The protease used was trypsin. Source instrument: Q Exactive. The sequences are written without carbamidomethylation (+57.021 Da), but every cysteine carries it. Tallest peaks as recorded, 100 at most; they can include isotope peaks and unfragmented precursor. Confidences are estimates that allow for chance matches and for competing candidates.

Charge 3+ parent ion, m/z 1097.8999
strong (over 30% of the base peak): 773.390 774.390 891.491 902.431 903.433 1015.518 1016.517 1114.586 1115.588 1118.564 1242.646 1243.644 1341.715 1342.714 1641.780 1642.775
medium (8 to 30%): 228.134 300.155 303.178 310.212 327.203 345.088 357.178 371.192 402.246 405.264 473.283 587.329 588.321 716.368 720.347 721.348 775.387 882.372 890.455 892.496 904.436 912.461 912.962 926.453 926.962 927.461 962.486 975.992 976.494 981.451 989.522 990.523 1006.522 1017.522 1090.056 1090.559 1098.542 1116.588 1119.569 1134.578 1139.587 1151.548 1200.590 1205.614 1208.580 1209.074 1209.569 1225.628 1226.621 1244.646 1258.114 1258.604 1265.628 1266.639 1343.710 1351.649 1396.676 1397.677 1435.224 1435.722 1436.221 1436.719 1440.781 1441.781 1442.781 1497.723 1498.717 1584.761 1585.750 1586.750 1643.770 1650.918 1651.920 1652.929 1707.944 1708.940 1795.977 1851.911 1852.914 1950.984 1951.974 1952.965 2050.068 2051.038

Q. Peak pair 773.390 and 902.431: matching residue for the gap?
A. The gap equals 129.041 and corresponds to glutamate (E), which has a residue mass of 129.043.

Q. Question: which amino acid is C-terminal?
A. Arginine (R).

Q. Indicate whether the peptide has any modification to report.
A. No reportable modification.

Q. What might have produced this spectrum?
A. GRPFFDGLVEFMTSGPIVVQVLEGENAVQR
P(correct): 0.99

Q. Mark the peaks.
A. 303.178 is y2, 402.246 is y3, 473.283 is y4, 587.329 is y5, 716.368 is y6, 773.390 is y7, 902.431 is y8, 1015.518 is y9, 1114.586 is y10, 1242.646 is y11, 1341.715 is y12, 1440.781 is y13, 1650.918 is y15, 1707.944 is y16, 720.347 is b6, 890.455 is b8, 989.522 is b9, 1118.564 is b10, 1265.628 is b11, 1396.676 is b12, 1497.723 is b13, 1584.761 is b14, 1641.780 is b15, 1851.911 is b17, 926.453 is b17++, 1950.984 is b18, 975.992 is b18++, 2050.068 is b19, 1225.628 is y11-NH3, 1090.559 is a10, 228.134 is internal VQ, 300.155 is internal LEG, 310.212 is internal PIV, 327.203 is internal VVQ, 721.348 is b6 isotope, 774.390 is y7 isotope, 775.387 is y7 2nd isotope, 903.433 is y8 isotope, 904.436 is y8 2nd isotope, 926.962 is b17++ isotope, 927.461 is b17++ 2nd isotope, 976.494 is b18++ isotope, 990.523 is b9 isotope, 1016.517 is y9 isotope, 1017.522 is y9 2nd isotope, 1115.588 is y10 isotope, 1116.588 is y10 2nd isotope, 1119.569 is b10 isotope, 1226.621 is y11-NH3 isotope, 1243.644 is y11 isotope, 1244.646 is y11 2nd isotope, 1266.639 is b11 isotope, 1342.714 is y12 isotope, 1343.710 is y12 2nd isotope, 1397.677 is b12 isotope, 1441.781 is y13 isotope, 1442.781 is y13 2nd isotope, 1498.717 is b13 isotope, 1585.750 is b14 isotope, 1586.750 is b14 2nd isotope, 1642.775 is b15 isotope, 1643.770 is b15 2nd isotope, 1651.920 is y15 isotope, 1652.929 is y15 2nd isotope, 1708.940 is y16 isotope, 1852.914 is b17 isotope, 1951.974 is b18 isotope, 1952.965 is b18 2nd isotope, 2051.038 is b19 isotope

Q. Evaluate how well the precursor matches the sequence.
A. Theory gives m/z 1097.8992; the error is then +0.6 ppm.

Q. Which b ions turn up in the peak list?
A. b6, b8, b9, b10, b11, b12, b13, b14, b15, b17, b18 and b19.

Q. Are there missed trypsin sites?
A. No, none.

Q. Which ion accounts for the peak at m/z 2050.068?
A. m/z 2050.068 is labelled b19, which refers to the first 19 residues (GRPFFDGLVEFMTSGPIVV), charge 1+.